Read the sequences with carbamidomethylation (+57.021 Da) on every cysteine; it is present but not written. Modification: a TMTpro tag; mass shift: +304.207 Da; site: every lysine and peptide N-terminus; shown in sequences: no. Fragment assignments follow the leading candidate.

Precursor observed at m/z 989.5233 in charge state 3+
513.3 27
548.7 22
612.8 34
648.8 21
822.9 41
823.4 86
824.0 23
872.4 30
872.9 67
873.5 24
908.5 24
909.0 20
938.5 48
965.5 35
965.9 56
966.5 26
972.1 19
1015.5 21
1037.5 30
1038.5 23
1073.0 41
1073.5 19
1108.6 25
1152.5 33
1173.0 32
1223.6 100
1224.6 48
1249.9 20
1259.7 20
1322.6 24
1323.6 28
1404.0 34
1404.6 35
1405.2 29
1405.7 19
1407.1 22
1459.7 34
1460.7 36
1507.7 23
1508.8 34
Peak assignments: 823.4: y5 | 938.5: y6 +D | 1037.5: y7 +V | 1152.5: y8 +D | 1223.6: y9 +A | 1322.6: y10 +V | 1459.7: y11 +H | 513.3: b7++ | 548.7: b8++ +A | 1507.7: b13 | 822.9: b14++ +H | 872.9: b15++ +V | 908.5: b16++ +A | 965.9: b17++ +D | 1015.5: b18++ +V | 1073.0: b19++ +D | 1108.6: b20++ +A | 1173.0: b21++ +E | 1038.5: y7 13C | 1460.7: y11 13C
Candidate: ACAEAFAAAGALVHVADVDAETAK - very likely
Modified residues: only the fixed ones
Theoretical neutral mass: 2965.5465 Da
Error: +0.5 ppm
Share of listed intensity explained: 60%
Organism: Streptomyces formicae

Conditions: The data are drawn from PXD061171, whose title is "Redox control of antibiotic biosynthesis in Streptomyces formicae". Sample: Streptomyces formicae. Recorded for this sample: material: whole-cell biomass; medium: SFM agar; time: 5 days growth. Enzymatic digestion was performed using trypsin. Run on Orbitrap Eclipse, fragmented with CID. Low-resolution MS/MS; allow 0.5 m/z on fragment masses.